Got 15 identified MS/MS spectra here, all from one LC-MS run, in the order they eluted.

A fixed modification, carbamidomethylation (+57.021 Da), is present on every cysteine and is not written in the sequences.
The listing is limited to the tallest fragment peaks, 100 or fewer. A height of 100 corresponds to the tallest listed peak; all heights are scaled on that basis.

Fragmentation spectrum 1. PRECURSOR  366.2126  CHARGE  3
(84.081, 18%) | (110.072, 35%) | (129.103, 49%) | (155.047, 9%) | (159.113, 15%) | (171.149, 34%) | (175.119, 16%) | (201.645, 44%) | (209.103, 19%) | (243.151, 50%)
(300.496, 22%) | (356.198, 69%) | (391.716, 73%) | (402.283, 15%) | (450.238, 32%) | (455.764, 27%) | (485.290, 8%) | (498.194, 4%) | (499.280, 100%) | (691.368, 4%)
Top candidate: VSKAPEPGRR
ID confidence: 99%
Labelled peaks: 84.081 imm(K-NH3) | 159.113 a2 | 175.119 y1 | 243.151 y4^2 | 356.198 y6^2 | 391.716 y7^2 | 455.764 y8^2 | 485.290 y4 | 499.280 y9^2

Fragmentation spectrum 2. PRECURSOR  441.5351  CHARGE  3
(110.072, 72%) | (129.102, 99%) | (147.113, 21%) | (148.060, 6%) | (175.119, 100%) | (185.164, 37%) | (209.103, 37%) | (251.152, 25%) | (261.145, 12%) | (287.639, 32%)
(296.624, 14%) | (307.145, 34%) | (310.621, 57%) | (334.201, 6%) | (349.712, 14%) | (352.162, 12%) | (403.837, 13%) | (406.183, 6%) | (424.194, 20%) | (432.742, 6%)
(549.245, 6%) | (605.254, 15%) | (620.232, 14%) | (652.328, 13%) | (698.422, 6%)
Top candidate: LHAHDEANQCK
ID confidence: 99%
Labelled peaks: 110.072 imm(H) | 129.102 y1-H2O | 147.113 y1 | 251.152 b2 | 287.639 b5^2 | 307.145 y2 | 352.162 b6^2 | 549.245 y4 | 605.254 y10^2

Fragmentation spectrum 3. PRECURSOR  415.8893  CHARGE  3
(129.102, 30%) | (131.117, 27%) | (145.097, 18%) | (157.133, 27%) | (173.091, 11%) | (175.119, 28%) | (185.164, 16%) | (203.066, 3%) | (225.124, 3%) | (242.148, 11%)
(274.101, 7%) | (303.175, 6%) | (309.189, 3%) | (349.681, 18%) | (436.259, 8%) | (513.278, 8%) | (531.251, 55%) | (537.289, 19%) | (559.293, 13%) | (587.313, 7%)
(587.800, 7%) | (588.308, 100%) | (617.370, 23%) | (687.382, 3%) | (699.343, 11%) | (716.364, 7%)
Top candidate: ATSDALKQQGAR
ID confidence: 99%
Labelled peaks: 145.097 a2 | 173.091 b2 | 175.119 y1 | 274.101 int SDA | 303.175 y3 | 436.259 y8^2 | 537.289 y10^2 | 559.293 y5 | 687.382 y6

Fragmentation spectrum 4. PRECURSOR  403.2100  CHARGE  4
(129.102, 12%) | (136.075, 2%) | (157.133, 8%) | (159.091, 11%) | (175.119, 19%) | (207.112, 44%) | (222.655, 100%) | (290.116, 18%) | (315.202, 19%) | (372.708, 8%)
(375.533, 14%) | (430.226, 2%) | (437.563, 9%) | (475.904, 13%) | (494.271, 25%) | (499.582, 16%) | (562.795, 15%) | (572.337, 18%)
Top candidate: LADWHKDNADIRR
ID confidence: 99%
Labelled peaks: 157.133 a2 | 159.091 imm(W) | 175.119 y1 | 222.655 y3^2 | 372.708 y6^2 | 375.533 y9^3 | 430.226 y7^2 | 437.563 y10^3 | 475.904 y11^3 | 494.271 y8^2 | 499.582 y12^3 | 562.795 y9^2

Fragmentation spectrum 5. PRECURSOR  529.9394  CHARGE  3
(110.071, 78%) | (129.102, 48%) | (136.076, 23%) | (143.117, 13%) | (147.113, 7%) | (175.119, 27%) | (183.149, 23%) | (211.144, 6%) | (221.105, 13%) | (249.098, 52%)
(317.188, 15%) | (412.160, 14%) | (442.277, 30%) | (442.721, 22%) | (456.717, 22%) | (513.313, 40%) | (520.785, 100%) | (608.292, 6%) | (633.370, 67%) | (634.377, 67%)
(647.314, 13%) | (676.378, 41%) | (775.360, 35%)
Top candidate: RDFLDAGHYAPVAR
ID confidence: 90%
Labelled peaks: 110.071 imm(H) | 136.076 imm(Y) | 175.119 y1 | 442.277 y4 | 456.717 b8^2 | 513.313 y5 | 647.314 b5 | 676.378 y6

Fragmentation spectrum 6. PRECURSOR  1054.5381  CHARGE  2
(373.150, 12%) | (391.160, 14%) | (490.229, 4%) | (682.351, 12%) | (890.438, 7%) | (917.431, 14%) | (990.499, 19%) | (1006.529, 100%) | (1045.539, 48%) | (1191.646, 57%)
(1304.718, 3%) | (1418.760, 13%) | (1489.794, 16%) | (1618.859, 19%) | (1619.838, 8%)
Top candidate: EFNVEANIGKPQVSYREK
ID confidence: 90%
Labelled peaks: 373.150 b3-H2O | 391.160 b3 | 490.229 b4 | 682.351 y5 | 917.431 b8 | 1006.529 y8 | 1045.539 parent-H2O^2 | 1191.646 y10 | 1304.718 y11 | 1418.760 y12 | 1489.794 y13 | 1618.859 y14

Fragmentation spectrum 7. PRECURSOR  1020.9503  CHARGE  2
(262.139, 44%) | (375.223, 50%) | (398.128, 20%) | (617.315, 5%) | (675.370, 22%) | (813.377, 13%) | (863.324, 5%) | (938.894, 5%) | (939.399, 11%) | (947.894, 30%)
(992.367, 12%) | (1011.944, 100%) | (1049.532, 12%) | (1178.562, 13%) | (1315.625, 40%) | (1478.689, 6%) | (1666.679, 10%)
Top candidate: EGNDFYHEMKDSNVLDK
ID confidence: 99%
Labelled peaks: 262.139 y2 | 375.223 y3 | 398.128 b4-H2O | 675.370 y6 | 813.377 y13^2 | 863.324 b7 | 938.894 b16-H2O^2 | 939.399 b16-NH3^2 | 947.894 b16^2 | 992.367 b8 | 1011.944 parent-H2O^2 | 1049.532 y9 | 1178.562 y10 | 1315.625 y11 | 1478.689 y12 | 1666.679 b14

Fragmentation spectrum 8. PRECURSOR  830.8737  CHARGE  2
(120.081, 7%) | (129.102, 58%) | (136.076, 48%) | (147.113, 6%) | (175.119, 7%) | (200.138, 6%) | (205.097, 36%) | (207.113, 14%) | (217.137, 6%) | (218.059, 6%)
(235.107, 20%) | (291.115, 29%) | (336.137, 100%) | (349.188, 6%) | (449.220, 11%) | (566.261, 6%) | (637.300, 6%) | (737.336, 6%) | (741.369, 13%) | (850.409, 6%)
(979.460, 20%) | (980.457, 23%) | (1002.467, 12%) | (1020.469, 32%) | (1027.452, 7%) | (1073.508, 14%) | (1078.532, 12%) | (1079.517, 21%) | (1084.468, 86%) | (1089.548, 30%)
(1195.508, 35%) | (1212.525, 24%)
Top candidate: GFMIQGGGFEAGM(ox)SQK
ID confidence: 99%
Labelled peaks: 120.081 imm(F) | 129.102 y1-H2O | 147.113 y1 | 205.097 b2 | 336.137 b3 | 449.220 b4 | 566.261 y5 | 637.300 y6 | 1020.469 y11-CH4SO | 1027.452 y10 | 1084.468 y11 | 1195.508 y12-NH3 | 1212.525 y12
Probable second peptide in the scan: YAGCEVEICEVAMK, 2+, precursor 829.86. Ions: 235.107 b2 | 349.188 y3 | 737.336 y6 | 979.460 y8 | 1078.532 y9

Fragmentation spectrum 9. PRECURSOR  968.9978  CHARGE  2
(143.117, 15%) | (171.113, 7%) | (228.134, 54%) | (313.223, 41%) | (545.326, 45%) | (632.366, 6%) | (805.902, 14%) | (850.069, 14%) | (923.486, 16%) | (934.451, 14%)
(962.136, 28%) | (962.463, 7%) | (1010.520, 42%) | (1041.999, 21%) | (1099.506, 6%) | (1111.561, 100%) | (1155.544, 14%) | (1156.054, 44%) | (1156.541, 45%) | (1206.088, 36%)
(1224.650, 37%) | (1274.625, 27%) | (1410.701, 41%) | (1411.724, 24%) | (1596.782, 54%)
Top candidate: VAGIGEGEITSGSFSPTLSK
ID confidence: 99%
Labelled peaks: 143.117 a2 | 171.113 b2 | 228.134 b3 | 545.326 y5 | 632.366 y6 | 923.486 y9 | 1010.520 y10 | 1111.561 y11 | 1224.650 y12 | 1410.701 y14 | 1596.782 y16

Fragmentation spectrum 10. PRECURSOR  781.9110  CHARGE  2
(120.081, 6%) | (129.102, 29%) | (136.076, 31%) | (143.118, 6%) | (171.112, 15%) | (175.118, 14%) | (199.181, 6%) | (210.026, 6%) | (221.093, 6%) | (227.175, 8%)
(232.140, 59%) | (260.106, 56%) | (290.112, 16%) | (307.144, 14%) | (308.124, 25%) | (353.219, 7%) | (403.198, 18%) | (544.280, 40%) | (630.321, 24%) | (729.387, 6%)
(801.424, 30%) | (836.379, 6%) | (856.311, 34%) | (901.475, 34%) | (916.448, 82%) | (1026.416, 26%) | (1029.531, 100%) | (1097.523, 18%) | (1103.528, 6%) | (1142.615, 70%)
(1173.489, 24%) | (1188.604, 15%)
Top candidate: GYSILLDEQGQAIR
ID confidence: 99%
Labelled peaks: 136.076 imm(Y) | 175.118 y1 | 199.181 int IL-CO | 221.093 b2 | 227.175 int IL | 290.112 b3-H2O | 308.124 b3 | 403.198 b4-H2O | 801.424 y7 | 916.448 y8 | 1029.531 y9 | 1142.615 y10

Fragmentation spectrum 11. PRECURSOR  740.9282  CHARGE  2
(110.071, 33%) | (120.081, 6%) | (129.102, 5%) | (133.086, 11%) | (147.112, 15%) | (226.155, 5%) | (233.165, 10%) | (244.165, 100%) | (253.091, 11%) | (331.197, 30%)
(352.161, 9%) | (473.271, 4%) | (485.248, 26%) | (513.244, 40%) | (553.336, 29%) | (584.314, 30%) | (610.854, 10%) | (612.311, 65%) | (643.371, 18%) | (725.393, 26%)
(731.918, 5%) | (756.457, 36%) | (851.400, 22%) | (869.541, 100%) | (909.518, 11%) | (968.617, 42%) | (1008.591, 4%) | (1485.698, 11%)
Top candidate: LFDHVIIAVAASPK
ID confidence: 99%
Labelled peaks: 110.071 imm(H) | 120.081 imm(F) | 129.102 y1-H2O | 147.112 y1 | 226.155 y2-H2O | 233.165 a2 | 244.165 y2 | 253.091 int DH | 331.197 y3 | 352.161 int DHV | 473.271 y5 | 485.248 a4 | 513.244 b4 | 553.336 y11^2 | 584.314 a5 | 610.854 y12^2 | 612.311 b5 | 643.371 y7 | 725.393 b6 | 731.918 parent-H2O^2 | 756.457 y8 | 869.541 y9 | 909.518 b8 | 968.617 y10 | 1008.591 b9

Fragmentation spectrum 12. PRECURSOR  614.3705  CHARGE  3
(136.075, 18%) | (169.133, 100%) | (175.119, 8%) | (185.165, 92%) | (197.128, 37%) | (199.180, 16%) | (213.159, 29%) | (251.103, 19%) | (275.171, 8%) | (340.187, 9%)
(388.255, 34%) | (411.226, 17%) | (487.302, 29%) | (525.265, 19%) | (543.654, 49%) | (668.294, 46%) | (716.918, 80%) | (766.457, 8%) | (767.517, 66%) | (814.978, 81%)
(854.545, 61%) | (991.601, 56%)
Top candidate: IVPVADAAIHSPVGLLLR
ID confidence: 90%
Labelled peaks: 169.133 int VP-CO | 175.119 y1 | 185.165 a2 | 197.128 int VP | 213.159 b2 | 487.302 y9-H2O^2 | 525.265 int PVADAA | 543.654 y16^3 | 716.918 y14^2 | 766.457 y15^2 | 767.517 y7 | 814.978 y16^2 | 854.545 y8 | 991.601 y9

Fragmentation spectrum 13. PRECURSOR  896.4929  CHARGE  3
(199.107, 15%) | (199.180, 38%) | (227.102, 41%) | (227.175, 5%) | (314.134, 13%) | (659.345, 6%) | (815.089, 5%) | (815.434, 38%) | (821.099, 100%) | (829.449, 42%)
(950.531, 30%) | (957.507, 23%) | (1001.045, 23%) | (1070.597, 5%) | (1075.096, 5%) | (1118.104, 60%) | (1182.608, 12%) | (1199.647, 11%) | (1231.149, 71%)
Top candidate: LLPESFTGTLITSKEIQGLELNAGR
ID confidence: 90%
Labelled peaks: 199.107 int PE-CO | 199.180 a2 | 227.102 int PE | 227.175 b2 | 314.134 int PES | 659.345 y6 | 821.099 y23^3 | 829.449 y8 | 950.531 y18^2 | 957.507 y9 | 1001.045 y19^2 | 1070.597 y10 | 1118.104 y21^2 | 1182.608 y22^2 | 1199.647 y11 | 1231.149 y23^2

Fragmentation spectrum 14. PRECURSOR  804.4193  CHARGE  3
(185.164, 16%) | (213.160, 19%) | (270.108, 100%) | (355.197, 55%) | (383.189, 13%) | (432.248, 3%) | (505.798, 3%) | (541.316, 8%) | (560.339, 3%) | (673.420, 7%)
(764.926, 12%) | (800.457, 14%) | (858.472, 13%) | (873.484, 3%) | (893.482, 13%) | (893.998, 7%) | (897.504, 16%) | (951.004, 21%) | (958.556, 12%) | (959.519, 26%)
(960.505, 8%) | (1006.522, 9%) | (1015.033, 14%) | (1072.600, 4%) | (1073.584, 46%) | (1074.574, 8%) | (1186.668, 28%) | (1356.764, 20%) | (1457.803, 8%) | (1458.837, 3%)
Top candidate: GPDIQDWAATGLLDADVLKDVAK
ID confidence: 99%
Labelled peaks: 270.108 b3 | 355.197 a4 | 383.189 b4 | 432.248 y4 | 560.339 y5 | 673.420 y6 | 764.926 y15^2 | 800.457 y16^2 | 893.482 y17^2 | 951.004 y18^2 | 958.556 y9 | 1006.522 y19-NH3^2 | 1015.033 y19^2 | 1073.584 y10 | 1186.668 y11 | 1356.764 y13 | 1457.803 y14
Probable second peptide in the scan: VLAESGLNIIAATSLTDAAQQVVK, 3+, precursor 804.78. Ions: 213.160 b2 | 858.472 y8 | 897.504 b9 | 959.519 y9 | 1072.600 y10

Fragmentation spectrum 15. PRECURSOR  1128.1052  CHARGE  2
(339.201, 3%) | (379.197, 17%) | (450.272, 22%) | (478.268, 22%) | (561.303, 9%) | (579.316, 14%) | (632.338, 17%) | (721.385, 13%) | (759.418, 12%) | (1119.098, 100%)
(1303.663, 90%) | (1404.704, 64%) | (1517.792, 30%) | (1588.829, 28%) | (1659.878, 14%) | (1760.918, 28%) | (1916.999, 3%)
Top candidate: QPIGVTAAITPWNFPAAMITR
ID confidence: 90%
Labelled peaks: 339.201 b3 | 379.197 b4-NH3 | 478.268 b5-NH3 | 579.316 b6-NH3 | 721.385 b8-NH3 | 759.418 y7 | 1119.098 parent-H2O^2 | 1303.663 y11 | 1404.704 y12 | 1517.792 y13 | 1588.829 y14 | 1659.878 y15 | 1760.918 y16 | 1916.999 y18

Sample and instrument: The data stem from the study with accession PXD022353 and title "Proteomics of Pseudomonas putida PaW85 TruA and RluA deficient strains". Sample from Pseudomonas putida KT2440. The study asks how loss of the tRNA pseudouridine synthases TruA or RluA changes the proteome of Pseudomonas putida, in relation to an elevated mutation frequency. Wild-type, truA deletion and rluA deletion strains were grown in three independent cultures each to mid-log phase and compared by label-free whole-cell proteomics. Conditions of this sample: strain: PaW85 (KT2440 isogenic); material: whole cells; genotype: wild type; medium: M9 glucose + casamino acids; time: mid-log phase. The protease used was trypsin. Instrument used: LTQ Orbitrap XL.